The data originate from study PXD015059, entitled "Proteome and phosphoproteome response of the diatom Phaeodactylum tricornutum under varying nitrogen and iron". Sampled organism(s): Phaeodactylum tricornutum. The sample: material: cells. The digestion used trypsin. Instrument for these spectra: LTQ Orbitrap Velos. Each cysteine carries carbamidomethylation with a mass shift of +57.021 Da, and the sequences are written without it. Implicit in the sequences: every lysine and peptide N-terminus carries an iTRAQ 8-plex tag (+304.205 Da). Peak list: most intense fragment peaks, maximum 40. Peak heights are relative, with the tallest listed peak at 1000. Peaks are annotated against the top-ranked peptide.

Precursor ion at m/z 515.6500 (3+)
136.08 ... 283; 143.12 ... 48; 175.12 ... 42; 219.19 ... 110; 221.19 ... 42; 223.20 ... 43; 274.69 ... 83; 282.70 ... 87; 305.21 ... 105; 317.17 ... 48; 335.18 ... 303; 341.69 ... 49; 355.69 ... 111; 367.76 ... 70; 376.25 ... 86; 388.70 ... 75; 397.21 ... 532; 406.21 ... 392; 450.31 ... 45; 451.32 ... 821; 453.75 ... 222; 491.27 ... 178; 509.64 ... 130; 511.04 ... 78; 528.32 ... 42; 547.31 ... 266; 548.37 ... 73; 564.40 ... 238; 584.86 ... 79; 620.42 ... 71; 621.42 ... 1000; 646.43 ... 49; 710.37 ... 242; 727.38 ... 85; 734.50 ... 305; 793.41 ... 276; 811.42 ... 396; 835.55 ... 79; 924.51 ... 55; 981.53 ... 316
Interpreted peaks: 136.08 = immonium Y, 282.70 = y2++, 305.21 = tag ion, 367.76 = y4++, 376.25 = b1, 451.32 = y1, 509.64 = precursor-H2O+++, 547.31 = b3, 564.40 = y2, 621.42 = y3, 710.37 = b4, 734.50 = y4, 793.41 = b5-H2O, 811.42 = b5, 835.55 = y5, 924.51 = b6, 981.53 = b7
Peptide: AGNYTLGLK [0.99]
Chemical formula: C56[13C]14H117N17[15N]2O19; Mass error: +6.3 ppm; Share of listed intensity explained: 63%; Protein: Large ribosomal subunit protein uL5c (rpl5, A0T0J1); Species: Phaeodactylum tricornutum; Measured neutral mass: 1543.928 Da